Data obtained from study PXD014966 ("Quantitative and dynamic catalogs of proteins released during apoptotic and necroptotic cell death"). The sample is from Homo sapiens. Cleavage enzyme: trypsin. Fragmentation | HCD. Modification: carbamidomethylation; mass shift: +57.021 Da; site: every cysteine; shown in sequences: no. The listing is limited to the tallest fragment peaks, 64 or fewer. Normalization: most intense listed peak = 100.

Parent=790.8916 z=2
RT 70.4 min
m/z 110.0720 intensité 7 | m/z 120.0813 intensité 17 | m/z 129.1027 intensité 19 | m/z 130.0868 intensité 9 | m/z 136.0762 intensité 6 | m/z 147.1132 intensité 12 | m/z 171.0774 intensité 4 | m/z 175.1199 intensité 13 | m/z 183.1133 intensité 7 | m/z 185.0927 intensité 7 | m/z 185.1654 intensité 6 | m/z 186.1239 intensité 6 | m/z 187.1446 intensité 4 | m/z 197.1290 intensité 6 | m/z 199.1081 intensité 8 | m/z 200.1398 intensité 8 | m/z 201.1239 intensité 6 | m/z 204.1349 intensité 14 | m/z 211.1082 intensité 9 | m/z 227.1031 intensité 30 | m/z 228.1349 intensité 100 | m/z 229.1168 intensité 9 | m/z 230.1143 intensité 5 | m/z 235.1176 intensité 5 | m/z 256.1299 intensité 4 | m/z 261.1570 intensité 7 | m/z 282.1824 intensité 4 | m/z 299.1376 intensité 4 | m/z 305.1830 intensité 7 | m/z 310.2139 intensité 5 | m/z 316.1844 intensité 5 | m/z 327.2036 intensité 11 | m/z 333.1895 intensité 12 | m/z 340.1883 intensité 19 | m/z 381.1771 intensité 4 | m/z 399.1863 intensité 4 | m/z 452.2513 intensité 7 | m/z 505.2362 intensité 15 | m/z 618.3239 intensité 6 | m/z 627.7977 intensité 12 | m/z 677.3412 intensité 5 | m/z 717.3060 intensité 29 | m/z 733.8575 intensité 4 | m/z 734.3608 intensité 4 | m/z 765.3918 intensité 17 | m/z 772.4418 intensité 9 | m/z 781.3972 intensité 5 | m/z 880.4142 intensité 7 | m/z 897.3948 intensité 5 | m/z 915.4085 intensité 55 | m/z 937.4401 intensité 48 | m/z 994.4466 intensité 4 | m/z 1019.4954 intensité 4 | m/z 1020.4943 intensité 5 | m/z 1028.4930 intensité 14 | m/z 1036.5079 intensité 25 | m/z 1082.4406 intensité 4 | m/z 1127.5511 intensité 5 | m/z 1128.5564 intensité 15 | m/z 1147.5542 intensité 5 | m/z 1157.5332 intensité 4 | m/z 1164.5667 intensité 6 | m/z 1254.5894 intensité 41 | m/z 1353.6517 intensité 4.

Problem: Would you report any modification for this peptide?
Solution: No.

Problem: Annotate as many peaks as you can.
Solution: {"228.13": "b2", "915.41": "y8", "1254.59": "y11", "227.10": "internal-PE", "717.31": "y6", "129.10": "y1-H2O", "340.19": "internal-PEL", "1028.49": "y9", "147.11": "y1", "627.80": "y11²⁺", "327.20": "b3", "130.09": "y1-NH3", "211.11": "b2-NH3", "200.14": "a2", "199.11": "internal-PT", "261.16": "y2", "197.13": "internal-VP", "897.39": "y8-H2O", "734.36": "y13²⁺", "1157.53": "y10", "1353.65": "y12"}

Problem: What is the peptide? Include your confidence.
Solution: INVPELPTPDEDNK (confidence 0.99)

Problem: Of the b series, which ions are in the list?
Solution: b2 and b3.

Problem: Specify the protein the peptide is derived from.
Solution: Centromere/kinetochore protein zw10 homolog (ZW10, O43264), residues 431 to 444.